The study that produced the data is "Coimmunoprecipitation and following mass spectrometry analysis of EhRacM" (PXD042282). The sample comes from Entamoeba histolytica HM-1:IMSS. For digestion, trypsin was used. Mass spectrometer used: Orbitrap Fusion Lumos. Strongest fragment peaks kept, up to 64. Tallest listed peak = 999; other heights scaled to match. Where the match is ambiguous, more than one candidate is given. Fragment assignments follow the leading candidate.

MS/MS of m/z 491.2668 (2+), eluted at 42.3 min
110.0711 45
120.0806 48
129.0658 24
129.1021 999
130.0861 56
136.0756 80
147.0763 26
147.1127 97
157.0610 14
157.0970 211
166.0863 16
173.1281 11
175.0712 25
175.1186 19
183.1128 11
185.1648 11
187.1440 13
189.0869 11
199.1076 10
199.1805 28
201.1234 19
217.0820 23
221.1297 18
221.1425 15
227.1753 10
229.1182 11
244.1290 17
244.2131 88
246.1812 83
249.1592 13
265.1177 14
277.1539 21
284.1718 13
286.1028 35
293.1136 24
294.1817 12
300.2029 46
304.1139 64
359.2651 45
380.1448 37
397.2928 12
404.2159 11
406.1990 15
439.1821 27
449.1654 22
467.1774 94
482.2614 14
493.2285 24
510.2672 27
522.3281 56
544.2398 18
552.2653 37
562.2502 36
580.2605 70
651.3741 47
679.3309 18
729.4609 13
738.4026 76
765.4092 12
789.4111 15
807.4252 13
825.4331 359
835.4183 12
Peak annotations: 129.1021 -> a2, 825.4331 -> y7, 157.0970 -> b2, 147.1127 -> y1, 467.1774 -> internal SSEY, 246.1812 -> y2, 136.0756 -> imm. Y, 738.4026 -> y6, 304.1139 -> internal SSE, 522.3281 -> y4, 130.0861 -> y1-NH3, 651.3741 -> y5, 359.2651 -> y3, 380.1448 -> internal SEY, 286.1028 -> internal SSE-H2O, 147.0763 -> internal SS-CO, 175.0712 -> internal SS, 293.1136 -> internal EY, 493.2285 -> internal SEYL, 217.0820 -> internal SE, 277.1539 -> internal YL, 244.1290 -> b3, 406.1990 -> internal EYL, 157.0610 -> internal SS-H2O, 265.1177 -> internal EY-CO, 482.2614 -> parent-H2O²⁺, 807.4252 -> y7-H2O, 249.1592 -> internal YL-CO, 835.4183 -> b8, 189.0869 -> internal SE-CO, 404.2159 -> y7-H2O²⁺
Call: GVSSEYLVK [0.99]
Modifications: none; Theoretical neutral mass: 980.5179 Da; Mass error: +1.2 ppm; Bonds covered: 7 of 8; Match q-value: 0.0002; Protein match: phosphoglycerate mutase (2,3-diphosphoglycerate-independent) (EHI_050940, C4LTW4); Protein positions: 350-358; Organism: Entamoeba histolytica